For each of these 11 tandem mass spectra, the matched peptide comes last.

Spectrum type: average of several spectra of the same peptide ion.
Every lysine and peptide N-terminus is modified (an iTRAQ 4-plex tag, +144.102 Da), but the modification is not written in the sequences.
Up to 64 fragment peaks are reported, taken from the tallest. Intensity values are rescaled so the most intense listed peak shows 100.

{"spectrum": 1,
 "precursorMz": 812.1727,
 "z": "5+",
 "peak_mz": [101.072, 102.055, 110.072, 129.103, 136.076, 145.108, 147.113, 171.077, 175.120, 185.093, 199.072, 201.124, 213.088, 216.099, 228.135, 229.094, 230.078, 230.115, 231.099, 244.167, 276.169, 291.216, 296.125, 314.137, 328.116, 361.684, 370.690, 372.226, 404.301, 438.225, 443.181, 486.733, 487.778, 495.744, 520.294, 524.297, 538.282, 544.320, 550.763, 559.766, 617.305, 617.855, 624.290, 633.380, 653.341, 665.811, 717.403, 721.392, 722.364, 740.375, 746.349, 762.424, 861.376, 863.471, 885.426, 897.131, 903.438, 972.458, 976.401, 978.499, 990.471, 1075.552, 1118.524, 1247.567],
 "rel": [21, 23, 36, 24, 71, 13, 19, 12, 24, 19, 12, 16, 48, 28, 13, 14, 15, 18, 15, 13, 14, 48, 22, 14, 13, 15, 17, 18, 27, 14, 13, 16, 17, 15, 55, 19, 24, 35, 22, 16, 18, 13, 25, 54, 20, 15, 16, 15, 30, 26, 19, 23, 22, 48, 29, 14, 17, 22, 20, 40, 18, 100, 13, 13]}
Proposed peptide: LHEESYSQETQSDNTDDEKDNDLPDTELMITR [0.90]
Identified fragments: 101.072 = imm(Q), 102.055 = imm(E), 110.072 = imm(H), 136.076 = imm(Y), 145.108 = tag ion, 175.120 = y1, 185.093 = int. PD-CO, 213.088 = int. PD, 216.099 = int. SQ, 230.078 = int. DN, 230.115 = int. TQ, 231.099 = int. ET, 276.169 = y2, 296.125 = int. PDT-H2O, 314.137 = int. PDT, 361.684 = b5-H2O++, 370.690 = b5++, 372.226 = y3-NH3, 443.181 = int. PDTE, 486.733 = b7-H2O++, 495.744 = b7++, 520.294 = y4, 524.297 = b3, 538.282 = y9++, 550.763 = b8-H2O++, 559.766 = b8++, 617.305 = int. KDND, 624.290 = b9++, 633.380 = y5, 653.341 = b4, 665.811 = b10-H2O++, 722.364 = b5-H2O, 740.375 = b5, 762.424 = y6, 863.471 = y7, 885.426 = b6-H2O, 903.438 = b6, 972.458 = b7-H2O, 978.499 = y8, 990.471 = b7, 1075.552 = y9, 1118.524 = b8, 1247.567 = b9

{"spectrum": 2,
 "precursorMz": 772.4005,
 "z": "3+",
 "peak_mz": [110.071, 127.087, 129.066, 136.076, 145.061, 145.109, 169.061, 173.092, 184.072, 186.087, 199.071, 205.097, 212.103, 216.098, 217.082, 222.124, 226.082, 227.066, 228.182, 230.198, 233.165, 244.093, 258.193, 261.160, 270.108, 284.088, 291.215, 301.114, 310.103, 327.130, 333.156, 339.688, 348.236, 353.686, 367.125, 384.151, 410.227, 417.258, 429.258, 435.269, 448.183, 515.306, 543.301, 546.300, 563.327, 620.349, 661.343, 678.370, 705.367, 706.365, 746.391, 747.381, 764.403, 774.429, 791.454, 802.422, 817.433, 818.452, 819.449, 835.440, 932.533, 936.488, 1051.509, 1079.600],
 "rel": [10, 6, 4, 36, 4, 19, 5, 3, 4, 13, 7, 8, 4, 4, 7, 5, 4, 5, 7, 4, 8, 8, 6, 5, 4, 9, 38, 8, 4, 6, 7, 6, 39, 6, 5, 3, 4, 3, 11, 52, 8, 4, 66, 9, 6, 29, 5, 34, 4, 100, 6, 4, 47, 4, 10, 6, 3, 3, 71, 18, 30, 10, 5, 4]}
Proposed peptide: LGNNYIIFGQDTAGSGQSGK [0.99]
Protein match: Serine-repeat antigen protein 5 (SERA5, Q9TY95)
Identified fragments: 129.066 = int. AG, 136.076 = imm(Y), 145.061 = int. GS, 145.109 = tag ion, 173.092 = int. TA, 186.087 = int. GQ, 199.071 = int. DT-H2O, 205.097 = int. FG, 216.098 = int. QS, 217.082 = int. DT, 230.198 = a1, 233.165 = int. IF-CO, 244.093 = int. QD, 258.193 = b1, 261.160 = int. IF, 291.215 = y1, 301.114 = int. GQD, 333.156 = int. FGQ, 348.236 = y2, 417.258 = y3-H2O, 429.258 = b3, 435.269 = y3, 448.183 = int. FGQD, 515.306 = a4, 543.301 = b4, 546.300 = y4-NH3, 563.327 = y4, 620.349 = y5, 678.370 = a5, 706.365 = b5, 746.391 = y7-H2O, 747.381 = y7-NH3, 764.403 = y7, 791.454 = a6, 802.422 = b6-NH3, 817.433 = y8-H2O, 819.449 = b6, 835.440 = y8, 932.533 = b7, 936.488 = y9, 1051.509 = y10, 1079.600 = b8

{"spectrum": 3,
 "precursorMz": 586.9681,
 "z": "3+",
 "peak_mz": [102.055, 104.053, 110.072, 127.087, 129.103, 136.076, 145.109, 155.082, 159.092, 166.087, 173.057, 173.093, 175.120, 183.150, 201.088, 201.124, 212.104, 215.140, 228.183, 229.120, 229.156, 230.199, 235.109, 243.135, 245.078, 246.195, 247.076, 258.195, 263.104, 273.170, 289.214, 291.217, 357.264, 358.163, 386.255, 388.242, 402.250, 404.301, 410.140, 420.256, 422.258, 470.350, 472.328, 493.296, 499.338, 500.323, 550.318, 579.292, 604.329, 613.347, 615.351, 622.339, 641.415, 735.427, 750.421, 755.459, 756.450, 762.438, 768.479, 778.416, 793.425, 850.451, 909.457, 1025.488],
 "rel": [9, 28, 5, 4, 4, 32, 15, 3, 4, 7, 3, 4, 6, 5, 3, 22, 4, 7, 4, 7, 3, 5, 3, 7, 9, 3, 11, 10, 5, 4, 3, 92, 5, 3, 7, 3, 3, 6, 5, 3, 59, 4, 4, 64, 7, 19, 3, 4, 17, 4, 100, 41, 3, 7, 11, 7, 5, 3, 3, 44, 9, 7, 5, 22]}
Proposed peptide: LELDYMDIEAMK [0.99]
Identified fragments: 102.055 = imm(E), 104.053 = imm(M), 136.076 = imm(Y), 145.109 = tag ion, 173.093 = int. EA-CO, 201.088 = int. EA, 201.124 = int. LD-CO, 215.140 = int. EL-CO, 229.120 = int. LD, 230.199 = a1, 243.135 = int. EL, 247.076 = int. MD, 258.195 = b1, 291.217 = y1, 358.163 = int. ELD, 410.140 = int. DYM, 422.258 = y2, 472.328 = a3, 493.296 = y3, 500.323 = b3, 604.329 = y4-H2O, 615.351 = b4, 622.339 = y4, 735.427 = y5, 750.421 = a5, 778.416 = b5, 850.451 = y6, 909.457 = b6

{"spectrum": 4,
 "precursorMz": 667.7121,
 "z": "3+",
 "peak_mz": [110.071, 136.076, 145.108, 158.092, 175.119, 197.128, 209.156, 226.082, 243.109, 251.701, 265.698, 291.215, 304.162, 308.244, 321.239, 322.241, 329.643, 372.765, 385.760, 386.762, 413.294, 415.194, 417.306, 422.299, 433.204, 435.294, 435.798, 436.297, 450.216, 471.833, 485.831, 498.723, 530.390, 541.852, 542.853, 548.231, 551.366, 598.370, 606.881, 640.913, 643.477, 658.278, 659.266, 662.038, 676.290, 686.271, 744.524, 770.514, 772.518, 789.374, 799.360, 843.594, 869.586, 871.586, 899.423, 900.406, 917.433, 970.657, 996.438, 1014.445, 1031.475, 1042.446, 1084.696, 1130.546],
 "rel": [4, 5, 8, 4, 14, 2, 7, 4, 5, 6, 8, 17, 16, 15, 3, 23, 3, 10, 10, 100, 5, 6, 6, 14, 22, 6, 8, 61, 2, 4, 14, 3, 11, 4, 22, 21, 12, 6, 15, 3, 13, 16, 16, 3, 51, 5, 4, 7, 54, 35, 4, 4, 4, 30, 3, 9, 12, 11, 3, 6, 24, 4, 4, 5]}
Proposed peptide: KILEVVNQIQDEER [0.99]
Identified fragments: 145.108 = tag ion, 158.092 = y1-NH3, 175.119 = y1, 209.156 = b1++, 243.109 = int. NQ, 265.698 = b2++, 304.162 = y2, 322.241 = b3++, 329.643 = y5-H2O++, 386.762 = b4++, 415.194 = y3-H2O, 417.306 = b1, 433.204 = y3, 436.297 = b5++, 450.216 = y7-H2O++, 485.831 = b6++, 530.390 = b2, 542.853 = b7++, 548.231 = y4, 598.370 = b8-NH3++, 606.881 = b8++, 643.477 = b3, 658.278 = y5-H2O, 659.266 = y5-NH3, 662.038 = precursor-NH3+++, 676.290 = y5, 744.524 = a4, 772.518 = b4, 789.374 = y6, 843.594 = a5, 871.586 = b5, 899.423 = y7-H2O, 900.406 = y7-NH3, 917.433 = y7, 970.657 = b6, 1014.445 = y8-NH3, 1031.475 = y8, 1084.696 = b7, 1130.546 = y9

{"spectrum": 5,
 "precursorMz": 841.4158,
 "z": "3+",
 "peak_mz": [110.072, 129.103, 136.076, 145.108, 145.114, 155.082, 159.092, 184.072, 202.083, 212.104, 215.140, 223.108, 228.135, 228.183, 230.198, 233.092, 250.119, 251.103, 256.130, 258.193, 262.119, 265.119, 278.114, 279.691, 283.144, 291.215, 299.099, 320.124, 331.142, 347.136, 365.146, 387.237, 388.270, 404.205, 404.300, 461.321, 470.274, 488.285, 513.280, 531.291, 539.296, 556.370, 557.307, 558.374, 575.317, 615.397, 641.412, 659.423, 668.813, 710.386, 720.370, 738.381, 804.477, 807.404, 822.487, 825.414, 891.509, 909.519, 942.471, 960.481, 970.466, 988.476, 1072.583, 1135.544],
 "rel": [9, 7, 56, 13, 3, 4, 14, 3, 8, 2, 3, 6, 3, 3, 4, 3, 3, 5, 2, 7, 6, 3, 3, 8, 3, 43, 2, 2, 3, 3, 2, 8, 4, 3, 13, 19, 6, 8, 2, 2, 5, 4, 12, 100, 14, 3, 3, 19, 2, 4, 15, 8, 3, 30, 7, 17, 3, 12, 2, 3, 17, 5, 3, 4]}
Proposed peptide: IETSYSYFNSNYSYTPGLK [0.99]
Protein match: DNA/RNA-binding protein ALBA4 (ALBA4, A0A5K1K8Y8)
Identified fragments: 136.076 = imm(Y), 145.108 = tag ion, 155.082 = int. PG, 184.072 = int. NS-H2O, 202.083 = int. NS, 223.108 = int. SY-CO, 230.198 = a1, 233.092 = int. SY-H2O, 250.119 = int. NY-CO, 251.103 = int. SY, 256.130 = int. TPG, 258.193 = b1, 262.119 = int. FN, 265.119 = int. YT, 278.114 = int. NY, 279.691 = y4++, 291.215 = y1, 347.136 = int. SNY-H2O, 365.146 = int. SNY, 387.237 = b2, 404.300 = y2, 461.321 = y3, 470.274 = b3-H2O, 488.285 = b3, 557.307 = b4-H2O, 558.374 = y4, 575.317 = b4, 641.412 = y5-H2O, 659.423 = y5, 710.386 = a5, 720.370 = b5-H2O, 738.381 = b5, 804.477 = y6-H2O, 807.404 = b6-H2O, 822.487 = y6, 825.414 = b6, 891.509 = y7-H2O, 909.519 = y7, 960.481 = a7, 970.466 = b7-H2O, 988.476 = b7, 1072.583 = y8, 1135.544 = b8

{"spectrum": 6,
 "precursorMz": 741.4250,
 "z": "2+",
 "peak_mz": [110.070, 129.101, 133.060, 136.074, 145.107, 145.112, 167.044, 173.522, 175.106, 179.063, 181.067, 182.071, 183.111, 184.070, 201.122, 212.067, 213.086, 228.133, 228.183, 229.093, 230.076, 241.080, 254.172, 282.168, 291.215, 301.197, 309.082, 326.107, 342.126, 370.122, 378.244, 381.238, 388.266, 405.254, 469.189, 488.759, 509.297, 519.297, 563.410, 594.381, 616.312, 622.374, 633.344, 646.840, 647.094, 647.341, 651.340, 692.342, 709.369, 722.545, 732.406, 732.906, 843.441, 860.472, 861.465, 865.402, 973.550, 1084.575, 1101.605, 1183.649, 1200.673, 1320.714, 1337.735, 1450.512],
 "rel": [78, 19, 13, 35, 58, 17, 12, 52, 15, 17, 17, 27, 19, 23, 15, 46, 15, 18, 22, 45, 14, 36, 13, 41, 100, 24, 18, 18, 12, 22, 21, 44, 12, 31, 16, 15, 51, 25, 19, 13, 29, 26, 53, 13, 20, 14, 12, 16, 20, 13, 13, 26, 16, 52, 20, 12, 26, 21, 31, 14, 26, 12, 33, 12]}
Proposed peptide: HVQININNNK [0.99]
Identified fragments: 110.070 = imm(H), 145.107 = tag ion, 228.133 = int. VQ, 229.093 = int. NN, 254.172 = a1, 282.168 = b1, 291.215 = y1, 381.238 = b2, 405.254 = y2, 509.297 = b3, 519.297 = y3, 594.381 = a4, 616.312 = y4-NH3, 622.374 = b4, 633.344 = y4, 732.406 = precursor-H2O++, 732.906 = precursor-NH3++, 843.441 = y6-NH3, 860.472 = y6, 861.465 = y6 iso1, 973.550 = y7, 1084.575 = y8-NH3, 1101.605 = y8, 1183.649 = y9-NH3, 1200.673 = y9

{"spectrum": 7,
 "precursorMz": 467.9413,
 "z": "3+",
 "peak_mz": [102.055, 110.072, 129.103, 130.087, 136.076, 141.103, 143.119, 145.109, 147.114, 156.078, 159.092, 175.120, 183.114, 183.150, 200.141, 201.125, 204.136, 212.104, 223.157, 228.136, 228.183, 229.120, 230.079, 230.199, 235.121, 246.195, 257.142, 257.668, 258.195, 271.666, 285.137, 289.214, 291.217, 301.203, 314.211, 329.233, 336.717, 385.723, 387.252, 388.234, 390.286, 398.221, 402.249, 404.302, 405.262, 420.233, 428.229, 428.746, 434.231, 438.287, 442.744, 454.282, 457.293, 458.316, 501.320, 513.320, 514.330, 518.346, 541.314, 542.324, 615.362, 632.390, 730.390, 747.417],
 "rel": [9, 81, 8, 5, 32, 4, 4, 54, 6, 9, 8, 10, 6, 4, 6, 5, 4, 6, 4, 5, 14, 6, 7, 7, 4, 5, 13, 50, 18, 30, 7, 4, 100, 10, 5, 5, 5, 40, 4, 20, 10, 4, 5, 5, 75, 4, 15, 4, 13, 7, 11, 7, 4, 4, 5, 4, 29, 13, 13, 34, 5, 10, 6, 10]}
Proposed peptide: IFHIDNLNK [0.99]
Identified fragments: 110.072 = imm(H), 145.109 = tag ion, 200.141 = int. NL-CO, 201.125 = int. ID-CO, 228.136 = int. NL, 229.120 = int. ID, 230.079 = int. DN, 230.199 = a1, 257.142 = int. FH-CO, 258.195 = b1, 271.666 = b3++, 285.137 = int. FH, 291.217 = y1, 385.723 = b5++, 387.252 = b2-H2O, 388.234 = y2-NH3, 398.221 = int. FHI, 405.262 = b2, 434.231 = b6-NH3++, 442.744 = b6++, 501.320 = y3-NH3, 514.330 = a3, 518.346 = y3, 542.324 = b3, 615.362 = y4-NH3, 632.390 = y4, 730.390 = y5-NH3, 747.417 = y5

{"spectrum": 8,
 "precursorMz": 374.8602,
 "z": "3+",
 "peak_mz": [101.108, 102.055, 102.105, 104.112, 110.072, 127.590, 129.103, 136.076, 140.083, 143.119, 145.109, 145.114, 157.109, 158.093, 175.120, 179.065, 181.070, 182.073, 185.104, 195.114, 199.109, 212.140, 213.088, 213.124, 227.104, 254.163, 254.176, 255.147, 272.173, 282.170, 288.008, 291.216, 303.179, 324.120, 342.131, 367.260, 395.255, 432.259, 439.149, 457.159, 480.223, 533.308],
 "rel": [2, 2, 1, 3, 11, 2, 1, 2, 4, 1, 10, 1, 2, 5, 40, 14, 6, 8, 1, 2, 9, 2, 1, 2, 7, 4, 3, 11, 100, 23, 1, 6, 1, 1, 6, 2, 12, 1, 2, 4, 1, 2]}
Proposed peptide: HIPEDDPR [0.98]
Identified fragments: 102.055 = imm(E), 110.072 = imm(H), 145.109 = tag ion, 157.109 = y1-H2O, 158.093 = y1-NH3, 175.120 = y1, 185.104 = y3-H2O++, 199.109 = int. PE-CO, 213.088 = int. DP, 227.104 = int. PE, 254.163 = y2-H2O, 254.176 = a1, 255.147 = y2-NH3, 272.173 = y2, 282.170 = b1, 324.120 = int. PED-H2O, 342.131 = int. PED, 367.260 = a2, 395.255 = b2, 457.159 = int. PEDD

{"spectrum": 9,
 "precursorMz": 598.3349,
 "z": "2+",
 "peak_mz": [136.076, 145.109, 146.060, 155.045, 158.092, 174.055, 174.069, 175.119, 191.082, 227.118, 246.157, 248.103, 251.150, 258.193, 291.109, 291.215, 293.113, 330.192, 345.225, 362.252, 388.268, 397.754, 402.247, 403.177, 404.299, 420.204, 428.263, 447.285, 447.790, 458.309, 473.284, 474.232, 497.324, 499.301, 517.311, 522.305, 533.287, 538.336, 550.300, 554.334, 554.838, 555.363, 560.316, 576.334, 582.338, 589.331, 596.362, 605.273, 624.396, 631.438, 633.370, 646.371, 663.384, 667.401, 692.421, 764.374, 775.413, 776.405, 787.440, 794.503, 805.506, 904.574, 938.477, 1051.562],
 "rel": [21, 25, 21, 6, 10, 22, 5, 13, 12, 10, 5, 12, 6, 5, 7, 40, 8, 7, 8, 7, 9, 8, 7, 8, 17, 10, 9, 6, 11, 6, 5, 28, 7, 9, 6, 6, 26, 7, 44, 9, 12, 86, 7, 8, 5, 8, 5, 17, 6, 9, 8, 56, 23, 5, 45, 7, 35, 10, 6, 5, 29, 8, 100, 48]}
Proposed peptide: IYELLNMR [0.99]
Identified fragments: 136.076 = imm(Y), 145.109 = tag ion, 158.092 = y1-NH3, 175.119 = y1, 258.193 = b1, 403.177 = y3-NH3, 420.204 = y3, 522.305 = a3, 533.287 = y4, 550.300 = b3, 589.331 = precursor-H2O++, 646.371 = y5, 663.384 = b4, 775.413 = y6, 776.405 = y6 iso1, 938.477 = y7

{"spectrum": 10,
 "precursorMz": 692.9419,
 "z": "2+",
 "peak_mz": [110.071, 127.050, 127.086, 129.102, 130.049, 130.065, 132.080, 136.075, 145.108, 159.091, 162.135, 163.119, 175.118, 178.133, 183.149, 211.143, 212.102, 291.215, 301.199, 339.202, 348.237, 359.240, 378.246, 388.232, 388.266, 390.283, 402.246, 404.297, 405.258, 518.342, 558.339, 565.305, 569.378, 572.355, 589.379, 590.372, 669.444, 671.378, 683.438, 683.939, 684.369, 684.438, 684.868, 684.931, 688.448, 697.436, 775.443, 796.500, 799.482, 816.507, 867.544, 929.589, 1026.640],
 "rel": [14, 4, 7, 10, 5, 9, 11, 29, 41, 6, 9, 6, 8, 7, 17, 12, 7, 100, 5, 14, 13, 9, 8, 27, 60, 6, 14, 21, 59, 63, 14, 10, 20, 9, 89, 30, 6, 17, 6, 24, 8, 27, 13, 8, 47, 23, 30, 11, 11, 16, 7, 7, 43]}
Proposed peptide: LTPLQVALNK [0.99]
Protein match: P-type sodium-transporting ATPase4 (ATP4, A0A143ZZK9)
Identified fragments: 145.108 = tag ion, 183.149 = int. PL-CO, 211.143 = int. PL, 291.215 = y1, 339.202 = int. PLQ, 359.240 = b2, 388.232 = y2-NH3, 405.258 = y2, 518.342 = y3, 569.378 = b4, 572.355 = y4-NH3, 589.379 = y4, 590.372 = y4 iso1, 669.444 = a5, 683.939 = precursor-H2O++, 684.438 = precursor-H2O++ iso1, 684.931 = precursor-H2O++ iso2, 688.448 = y5, 697.436 = b5, 796.500 = b6, 799.482 = y6-NH3, 816.507 = y6, 867.544 = b7, 929.589 = y7, 1026.640 = y8

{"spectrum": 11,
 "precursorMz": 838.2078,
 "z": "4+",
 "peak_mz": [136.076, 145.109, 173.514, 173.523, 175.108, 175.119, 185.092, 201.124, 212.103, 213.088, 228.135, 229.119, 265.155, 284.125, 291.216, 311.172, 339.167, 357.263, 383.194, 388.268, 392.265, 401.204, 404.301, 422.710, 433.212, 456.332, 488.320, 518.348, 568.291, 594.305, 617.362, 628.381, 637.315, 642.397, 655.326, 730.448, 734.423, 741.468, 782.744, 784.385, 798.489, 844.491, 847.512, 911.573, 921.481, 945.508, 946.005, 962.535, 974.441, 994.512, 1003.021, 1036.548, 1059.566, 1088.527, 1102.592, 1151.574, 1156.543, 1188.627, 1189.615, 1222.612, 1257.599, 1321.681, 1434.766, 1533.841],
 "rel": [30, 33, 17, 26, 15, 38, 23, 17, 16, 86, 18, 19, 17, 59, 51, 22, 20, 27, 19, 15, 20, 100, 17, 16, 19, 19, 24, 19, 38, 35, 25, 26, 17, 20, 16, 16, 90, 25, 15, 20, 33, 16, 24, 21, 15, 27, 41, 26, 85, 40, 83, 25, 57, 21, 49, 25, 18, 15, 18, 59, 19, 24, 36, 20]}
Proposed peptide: IIFTDLDGTLLNSENKVSEQNLESLIR [0.90]
Identified fragments: 145.109 = tag ion, 175.119 = y1, 488.320 = y4, 518.348 = b3, 617.362 = y5, 730.448 = y6, 734.423 = b5, 844.491 = y7, 847.512 = b6, 945.508 = y15++, 946.005 = y15++ iso1, 962.535 = b7, 1102.592 = b9-H2O, 1188.627 = y10, 1189.615 = y10 iso1

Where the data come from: Sample: Plasmodium falciparum. Fragmentation method: HCD.